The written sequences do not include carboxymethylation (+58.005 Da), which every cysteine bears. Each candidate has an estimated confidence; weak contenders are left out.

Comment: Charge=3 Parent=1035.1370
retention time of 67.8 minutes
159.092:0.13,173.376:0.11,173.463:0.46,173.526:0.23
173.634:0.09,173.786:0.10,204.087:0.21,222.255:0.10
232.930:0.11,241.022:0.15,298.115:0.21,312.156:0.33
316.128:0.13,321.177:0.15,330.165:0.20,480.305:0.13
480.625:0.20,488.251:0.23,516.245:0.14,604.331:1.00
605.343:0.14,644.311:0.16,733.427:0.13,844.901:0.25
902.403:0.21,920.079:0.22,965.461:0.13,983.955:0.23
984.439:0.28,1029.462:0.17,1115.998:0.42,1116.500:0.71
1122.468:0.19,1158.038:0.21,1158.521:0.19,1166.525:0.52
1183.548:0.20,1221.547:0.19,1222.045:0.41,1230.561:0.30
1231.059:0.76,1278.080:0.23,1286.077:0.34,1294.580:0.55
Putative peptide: VTEWQQTYTYDSGIHSGANTCVPSVSSK - 90%
Modifications: only the fixed ones | Formula: C133H199N35O49S | Calculated mass: 3102.3877 Da | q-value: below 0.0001 | Order not shown by the fragments: V1-E3, Y8-T9, S12-H15, S16-N19, T20-V22, P23-V25, S26-K28
Identified fragments: Imm-W = 159.092, b(3)-H2O = 312.156, EW internal = 316.128, y(3) = 321.177, b(3) = 330.165, a(4) = 488.251, b(4) = 516.245, y(6) = 604.331, b(5) = 644.311, y(17)²⁺ = 844.901, y(18)²⁺ = 902.403, y(9) = 965.461, y(19)²⁺ = 983.955, precursor-NH3³⁺ = 1029.462, y(21)²⁺ = 1115.998, y(21)²⁺ 13C = 1116.500, y(22)²⁺ = 1166.525, y(23)-H2O²⁺ = 1221.547, y(23)-NH3²⁺ = 1222.045, y(23)²⁺ = 1230.561, y(23)²⁺ 13C = 1231.059, y(24)-NH3²⁺ = 1286.077, y(13) = 1294.580

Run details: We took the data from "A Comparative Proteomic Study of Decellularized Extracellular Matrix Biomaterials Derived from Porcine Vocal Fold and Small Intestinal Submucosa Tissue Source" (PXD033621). The biological material was derived from Sus scrofa. Sample details: material: vocal fold; treatment: native (not decellularized). The proteins underwent trypsin digestion. Instrument | Orbitrap Fusion.